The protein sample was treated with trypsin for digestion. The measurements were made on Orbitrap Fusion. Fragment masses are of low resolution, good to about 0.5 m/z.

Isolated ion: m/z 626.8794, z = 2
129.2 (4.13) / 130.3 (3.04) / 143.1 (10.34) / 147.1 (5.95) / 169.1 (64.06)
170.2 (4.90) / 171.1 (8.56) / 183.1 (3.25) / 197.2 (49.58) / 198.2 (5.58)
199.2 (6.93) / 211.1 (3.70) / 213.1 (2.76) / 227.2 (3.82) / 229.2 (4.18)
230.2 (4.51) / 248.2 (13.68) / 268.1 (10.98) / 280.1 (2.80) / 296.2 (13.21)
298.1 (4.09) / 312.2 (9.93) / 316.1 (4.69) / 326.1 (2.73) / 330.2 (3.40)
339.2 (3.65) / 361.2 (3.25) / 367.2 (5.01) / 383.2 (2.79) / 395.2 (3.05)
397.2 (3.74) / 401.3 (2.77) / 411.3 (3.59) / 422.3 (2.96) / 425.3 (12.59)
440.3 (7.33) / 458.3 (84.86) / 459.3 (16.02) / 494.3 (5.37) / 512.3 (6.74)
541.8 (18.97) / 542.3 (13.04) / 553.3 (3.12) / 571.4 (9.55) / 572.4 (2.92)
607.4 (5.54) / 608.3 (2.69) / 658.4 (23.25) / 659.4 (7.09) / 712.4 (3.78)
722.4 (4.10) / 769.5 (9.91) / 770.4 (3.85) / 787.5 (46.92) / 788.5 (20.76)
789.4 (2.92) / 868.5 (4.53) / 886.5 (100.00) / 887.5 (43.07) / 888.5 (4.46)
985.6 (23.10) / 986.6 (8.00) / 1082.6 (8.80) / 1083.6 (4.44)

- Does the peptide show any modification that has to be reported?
  None to report.

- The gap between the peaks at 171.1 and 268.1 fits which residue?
  Difference 97.0, in line with proline (P) (residue mass 97.1).

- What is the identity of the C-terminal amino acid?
  K, lysine.

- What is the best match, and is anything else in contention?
  VAPVVESLPLTK (confidence 99%)

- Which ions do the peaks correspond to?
  147.1: y1, 248.2: y2, 361.2: y3, 458.3: y4, 571.4: y5, 658.4: y6, 787.5: y7, 886.5: y8, 985.6: y9, 1082.6: y10, 541.8: y10(2+), 171.1: b2, 268.1: b3, 367.2: b4, 230.2: y2-18, 440.3: y4-18, 553.3: y5-18, 769.5: y7-18, 868.5: y8-18, 143.1: a2, 339.2: a4, 459.3: y4 isotope, 572.4: y5 isotope, 659.4: y6 isotope, 788.5: y7 isotope, 887.5: y8 isotope, 986.6: y9 isotope, 1083.6: y10 isotope

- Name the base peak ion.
  The ion at m/z 886.5 is y8, corresponding to the last 8 residues (VESLPLTK), charge 1+.

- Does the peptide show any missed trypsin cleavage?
  None.

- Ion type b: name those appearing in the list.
  b2, b3 and b4.

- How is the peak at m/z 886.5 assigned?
  m/z 886.5, ion y8, the last 8 residues (VESLPLTK), charge 1+.